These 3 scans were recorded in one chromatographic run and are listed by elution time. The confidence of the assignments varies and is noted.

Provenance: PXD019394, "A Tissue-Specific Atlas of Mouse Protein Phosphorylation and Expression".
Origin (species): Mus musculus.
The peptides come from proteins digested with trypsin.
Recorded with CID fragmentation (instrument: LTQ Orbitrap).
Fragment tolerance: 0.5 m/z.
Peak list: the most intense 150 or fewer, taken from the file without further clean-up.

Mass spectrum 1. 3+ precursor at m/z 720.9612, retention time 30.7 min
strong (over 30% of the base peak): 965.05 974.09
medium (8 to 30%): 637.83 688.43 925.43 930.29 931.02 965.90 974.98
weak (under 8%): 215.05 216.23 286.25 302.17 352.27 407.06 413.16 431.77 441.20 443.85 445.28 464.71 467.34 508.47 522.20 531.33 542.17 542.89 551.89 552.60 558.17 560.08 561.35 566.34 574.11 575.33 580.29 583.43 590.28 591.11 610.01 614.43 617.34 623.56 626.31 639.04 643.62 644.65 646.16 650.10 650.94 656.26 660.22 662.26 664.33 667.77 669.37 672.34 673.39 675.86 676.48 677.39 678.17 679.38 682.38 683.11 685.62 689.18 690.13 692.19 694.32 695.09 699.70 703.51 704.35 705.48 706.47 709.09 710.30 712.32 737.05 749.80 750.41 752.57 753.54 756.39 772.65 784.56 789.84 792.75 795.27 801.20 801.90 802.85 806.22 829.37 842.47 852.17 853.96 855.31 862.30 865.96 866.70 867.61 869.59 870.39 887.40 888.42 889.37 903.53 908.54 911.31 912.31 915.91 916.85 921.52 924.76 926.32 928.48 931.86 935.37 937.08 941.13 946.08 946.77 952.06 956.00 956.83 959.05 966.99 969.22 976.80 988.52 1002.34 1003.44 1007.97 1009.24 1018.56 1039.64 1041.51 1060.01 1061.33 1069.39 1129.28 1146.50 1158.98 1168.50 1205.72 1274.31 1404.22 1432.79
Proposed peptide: AAQS[Phospho]PQQHSSGDPTEEESPV [0.40]; AAQSPQQHS[Phospho]SGDPTEEESPV [0.30]; AAQSPQQHSS[Phospho]GDPTEEESPV [0.25]
The site of the modification is ambiguous.
Neutral mass: 2159.862 Da
Interpreted peaks (first sequence): 974.09 b18++; 965.05 b18-H2O++; 637.83 b12++; 930.29 b17++; 688.43 precursor-H3PO4+++; 924.76 b18-H3PO4++; 215.05 y2+; 801.20 b15++; 887.40 y8+; 560.08 y5+; 689.18 y6+; 946.08 y17++; 302.17 y3+; 921.52 b17-H2O++; 865.96 b16++; 928.48 b8+; 1274.31 b12+; 752.57 b15-H3PO4++; 888.42 y8+ isotope; 690.13 y6+ isotope

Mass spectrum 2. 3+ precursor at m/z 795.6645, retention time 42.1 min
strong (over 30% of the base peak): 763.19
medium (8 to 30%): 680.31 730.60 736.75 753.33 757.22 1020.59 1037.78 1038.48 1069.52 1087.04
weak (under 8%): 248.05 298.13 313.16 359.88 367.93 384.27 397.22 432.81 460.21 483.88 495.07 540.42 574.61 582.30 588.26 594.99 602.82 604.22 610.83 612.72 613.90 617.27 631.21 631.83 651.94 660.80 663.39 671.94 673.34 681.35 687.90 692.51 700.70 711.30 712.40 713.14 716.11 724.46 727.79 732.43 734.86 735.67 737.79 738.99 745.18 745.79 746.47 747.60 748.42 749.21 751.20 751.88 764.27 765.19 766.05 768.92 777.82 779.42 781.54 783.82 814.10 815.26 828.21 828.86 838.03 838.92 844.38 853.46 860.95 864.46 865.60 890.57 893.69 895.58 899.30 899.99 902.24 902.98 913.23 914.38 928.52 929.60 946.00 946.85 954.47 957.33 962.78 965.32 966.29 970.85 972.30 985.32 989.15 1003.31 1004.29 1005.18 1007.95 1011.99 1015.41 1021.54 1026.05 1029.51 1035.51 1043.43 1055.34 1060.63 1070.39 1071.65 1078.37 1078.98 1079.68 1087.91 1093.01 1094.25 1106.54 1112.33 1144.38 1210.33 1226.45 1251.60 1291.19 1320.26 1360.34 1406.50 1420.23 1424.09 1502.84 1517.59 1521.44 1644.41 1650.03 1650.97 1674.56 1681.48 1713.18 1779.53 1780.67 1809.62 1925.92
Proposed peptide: VIS[Phospho]DSESDIGGS[Phospho]DVEFKPDTK [0.95]
Mass error: +0.3 ppm | Neutral mass: 2383.972 Da | Order not shown by the fragments: V1-I2, S3-D4, S5-E6, S7-D8, G10-F16, T20-K21
Interpreted peaks: 763.19 precursor-H3PO4+++; 1087.04 y19++; 1037.78 y19-H3PO4++; 1069.52 b19++; 680.31 y12++; 736.75 y13++; 1020.59 b19-H3PO4++; 838.03 y15++; 946.00 y17++; 928.52 b9-H3PO4+; 460.21 y4+; 588.26 y5+; 1011.99 b18++; 929.60 b9-H3PO4+ isotope

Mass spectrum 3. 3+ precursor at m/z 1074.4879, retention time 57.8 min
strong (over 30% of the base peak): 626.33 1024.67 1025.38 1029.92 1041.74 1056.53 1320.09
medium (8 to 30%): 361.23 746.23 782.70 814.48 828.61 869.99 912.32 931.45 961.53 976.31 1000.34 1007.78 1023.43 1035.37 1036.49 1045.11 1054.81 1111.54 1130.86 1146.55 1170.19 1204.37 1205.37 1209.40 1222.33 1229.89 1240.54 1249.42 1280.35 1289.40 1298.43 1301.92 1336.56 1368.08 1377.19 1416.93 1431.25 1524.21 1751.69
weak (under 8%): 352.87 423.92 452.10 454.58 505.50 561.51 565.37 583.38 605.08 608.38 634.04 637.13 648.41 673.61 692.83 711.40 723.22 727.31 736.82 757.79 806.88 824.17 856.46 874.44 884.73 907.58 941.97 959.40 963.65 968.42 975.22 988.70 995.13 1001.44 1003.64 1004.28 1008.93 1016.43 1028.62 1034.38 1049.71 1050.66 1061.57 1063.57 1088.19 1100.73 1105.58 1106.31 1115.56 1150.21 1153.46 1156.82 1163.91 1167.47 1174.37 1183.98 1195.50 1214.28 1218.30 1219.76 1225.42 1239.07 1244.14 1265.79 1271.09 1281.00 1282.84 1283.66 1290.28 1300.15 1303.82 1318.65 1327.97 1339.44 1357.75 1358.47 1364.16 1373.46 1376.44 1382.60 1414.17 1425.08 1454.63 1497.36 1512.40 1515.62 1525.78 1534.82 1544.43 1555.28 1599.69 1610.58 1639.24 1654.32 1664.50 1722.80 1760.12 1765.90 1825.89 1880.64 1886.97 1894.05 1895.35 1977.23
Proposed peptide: ELAGVLPQVHGS[Phospho]WES[Phospho]LNEDWSTPPASVR [0.85]; anything else [0.15]
Mass error: +4.7 ppm | Neutral mass: 3220.442 Da | Order not shown by the fragments: E1-L6, P7-V9, H10-E18, S21-T22, P23-A25, S26-V27
Interpreted peaks: 626.33 y6+; 1041.74 precursor-H3PO4+++; 1320.09 y22++; 1298.43 b23-H3PO4++ or b22++; 1045.11 b18-H2O++; 814.48 y8+; 1524.21 b27++; 361.23 y3+; 1111.54 b19++; 1249.42 b22-H3PO4++; 1240.54 a12+; 1368.08 y23-NH3++ or y23-H2O++; 1000.34 y9+; 1431.25 b25++; 1204.37 b20++; 565.37 b6-H2O+; 1271.09 y22-H3PO4++; 1115.56 y10+; 907.58 b9+; 583.38 b6+; 1001.44 y9+ isotope; 1765.90 b16-H3PO4+